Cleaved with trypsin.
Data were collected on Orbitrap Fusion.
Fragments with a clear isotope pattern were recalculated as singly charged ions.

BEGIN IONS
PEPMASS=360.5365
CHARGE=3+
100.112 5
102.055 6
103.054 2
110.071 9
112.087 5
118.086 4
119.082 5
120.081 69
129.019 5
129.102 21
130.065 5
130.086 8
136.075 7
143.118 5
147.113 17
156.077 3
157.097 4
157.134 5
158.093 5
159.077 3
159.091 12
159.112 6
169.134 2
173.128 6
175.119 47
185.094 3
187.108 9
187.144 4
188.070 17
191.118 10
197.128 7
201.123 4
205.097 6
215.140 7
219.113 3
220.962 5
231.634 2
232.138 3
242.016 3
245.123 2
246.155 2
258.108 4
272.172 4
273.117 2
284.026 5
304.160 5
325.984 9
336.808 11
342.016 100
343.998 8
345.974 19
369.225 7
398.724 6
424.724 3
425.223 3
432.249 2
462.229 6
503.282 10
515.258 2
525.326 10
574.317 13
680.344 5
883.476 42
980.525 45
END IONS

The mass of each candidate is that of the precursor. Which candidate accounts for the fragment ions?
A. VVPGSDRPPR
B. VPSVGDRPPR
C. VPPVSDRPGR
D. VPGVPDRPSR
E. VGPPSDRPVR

VPSVGDRPPR (B). Ion matches (b and y): 5 for A, 8 for B, 5 for C, 4 for D and 3 for E.

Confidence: 99%
Explained peaks:
175.119 → y(1)
272.172 → y(2)
369.225 → y(3)
525.326 → y(4)
398.724 → y(7)(2+)
883.476 → y(8)
980.525 → y(9)
197.128 → b(2)
158.093 → y(1)-17
680.344 → y(6)-17
169.134 → a(2)
112.087 → R-17 immonium